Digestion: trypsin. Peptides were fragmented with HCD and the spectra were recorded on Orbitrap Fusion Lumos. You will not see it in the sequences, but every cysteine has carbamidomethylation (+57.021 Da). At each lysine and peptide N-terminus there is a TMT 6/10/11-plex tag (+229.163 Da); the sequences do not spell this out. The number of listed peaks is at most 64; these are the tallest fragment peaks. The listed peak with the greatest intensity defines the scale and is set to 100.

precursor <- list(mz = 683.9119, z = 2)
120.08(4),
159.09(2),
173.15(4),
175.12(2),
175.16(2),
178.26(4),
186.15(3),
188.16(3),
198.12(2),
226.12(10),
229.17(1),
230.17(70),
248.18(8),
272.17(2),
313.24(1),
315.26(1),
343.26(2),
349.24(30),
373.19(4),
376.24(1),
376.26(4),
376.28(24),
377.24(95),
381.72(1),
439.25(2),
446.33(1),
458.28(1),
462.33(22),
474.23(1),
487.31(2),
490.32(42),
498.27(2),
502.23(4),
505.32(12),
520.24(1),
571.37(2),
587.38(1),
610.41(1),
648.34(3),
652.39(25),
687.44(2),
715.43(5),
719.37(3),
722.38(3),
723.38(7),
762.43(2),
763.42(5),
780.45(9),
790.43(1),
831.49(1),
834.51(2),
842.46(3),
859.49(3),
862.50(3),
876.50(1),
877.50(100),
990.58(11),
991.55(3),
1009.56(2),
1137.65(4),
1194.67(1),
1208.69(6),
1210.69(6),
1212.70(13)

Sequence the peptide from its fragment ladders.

Charge 2+ and m/z 683.9119 put the neutral mass of the precursor at 1365.809 Da.

Start at 19.018 (water plus a proton) and follow the y series from the C-terminus:
y1 376.28: +357.26 = K(+229.16)
y2 505.32: +129.04 = E
y3 652.39: +147.07 = F
y4 780.45: +128.06 = Q
y5 877.50: +97.05 = P
y6 990.58: +113.08 = L/I
Remaining mass between the last y ion and MH+: 376.24 = F with the terminal +229.16

The b ions, taken from the N-terminus, build up from a proton (1.007):
b1 377.24: +376.23 = F with the terminal +229.16
b2 490.32: +113.08 = L/I
b3 587.38: +97.06 = P
b4 715.43: +128.05 = Q
b5 862.50: +147.07 = F
b6 991.55: +129.05 = E
Between the last b ion and the whole peptide (MH+ - H2O): 357.26 = K(+229.16)

The matching peptide is FIPQFEK; 1365.806 Da is its calculated mass. Note that the steps do not separate L from I.

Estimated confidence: confident
Annotation:
* 120.08 = immonium F
* 198.12 = PQ-CO internal
* 226.12 = PQ internal
* 230.17 = tag ion
* 349.24 = a1
* 373.19 = PQF internal
* 376.28 = y1
* 377.24 = b1
* 381.72 = y4-H2O++
* 439.25 = y5++
* 462.33 = a2
* 487.31 = y2-H2O
* 490.32 = b2
* 502.23 = PQFE internal
* 505.32 = y2
* 587.38 = b3
* 652.39 = y3
* 687.44 = a4
* 715.43 = b4
* 762.43 = y4-H2O
* 763.42 = y4-NH3
* 780.45 = y4
* 834.51 = a5
* 859.49 = y5-H2O
* 862.50 = b5
* 877.50 = y5
* 990.58 = y6
* 991.55 = b6